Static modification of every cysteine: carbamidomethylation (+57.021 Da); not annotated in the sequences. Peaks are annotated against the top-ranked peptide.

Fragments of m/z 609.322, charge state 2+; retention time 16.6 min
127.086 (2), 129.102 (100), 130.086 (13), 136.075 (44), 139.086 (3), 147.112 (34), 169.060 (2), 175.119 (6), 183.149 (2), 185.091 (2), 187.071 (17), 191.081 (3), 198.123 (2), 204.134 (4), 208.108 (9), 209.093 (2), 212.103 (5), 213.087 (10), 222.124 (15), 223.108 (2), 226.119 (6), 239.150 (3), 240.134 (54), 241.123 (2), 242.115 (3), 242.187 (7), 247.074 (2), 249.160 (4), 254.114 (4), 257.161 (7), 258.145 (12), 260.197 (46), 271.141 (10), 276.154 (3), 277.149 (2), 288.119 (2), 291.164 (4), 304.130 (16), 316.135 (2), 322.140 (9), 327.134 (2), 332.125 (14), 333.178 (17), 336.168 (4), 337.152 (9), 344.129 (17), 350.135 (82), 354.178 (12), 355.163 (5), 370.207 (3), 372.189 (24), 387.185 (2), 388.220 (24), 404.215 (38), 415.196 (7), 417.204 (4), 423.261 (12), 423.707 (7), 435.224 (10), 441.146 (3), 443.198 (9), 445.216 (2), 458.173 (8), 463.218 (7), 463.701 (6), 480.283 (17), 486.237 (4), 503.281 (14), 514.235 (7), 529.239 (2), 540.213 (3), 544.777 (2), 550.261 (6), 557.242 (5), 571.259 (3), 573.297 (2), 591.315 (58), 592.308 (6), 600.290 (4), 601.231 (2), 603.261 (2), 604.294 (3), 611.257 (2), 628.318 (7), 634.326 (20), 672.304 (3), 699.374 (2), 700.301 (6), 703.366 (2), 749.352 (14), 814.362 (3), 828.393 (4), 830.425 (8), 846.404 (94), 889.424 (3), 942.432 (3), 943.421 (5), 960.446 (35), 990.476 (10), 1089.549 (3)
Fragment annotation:
m/z 129.102: y1-18
m/z 130.086: y1-17
m/z 147.112: y1
m/z 204.134: y2
m/z 291.164: y3
m/z 370.207: y4-18
m/z 388.220: y4
m/z 445.216: y9^2+
m/z 604.294: y6
m/z 703.366: y7
m/z 830.425: b8
m/z 889.424: y9
m/z 990.476: y10
m/z 1089.549: y11
Suggested sequence: KVTGEVTDPSGK (very likely, 90%)
Mods: none | Monoisotopic mass: 1216.6299 Da | Intensity explained: 18% | Protein: Oxysterol-binding protein 1 (Osbp, Q3B7Z2) | Location: 624-635 | Measured neutral mass: 1216.629 Da
Likely interfering peptide: EKNPDMVAGEK (2+), giving b2 258.145, y2 276.154, y3 333.178, b3 372.189, y4 404.215, y5 503.281, y6 634.326, y7 749.352, y8 846.404, b9 942.432, y9 960.446

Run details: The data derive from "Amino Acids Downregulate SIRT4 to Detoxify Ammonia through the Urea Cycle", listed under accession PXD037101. Sample source (organism): Mus musculus. Conditions of this sample: material: liver; extract: carbamyl-lysine peptide immunoenrichment. Proteins were digested with trypsin. For these measurements the instrument was Orbitrap Fusion Lumos and fragmentation was done by HCD.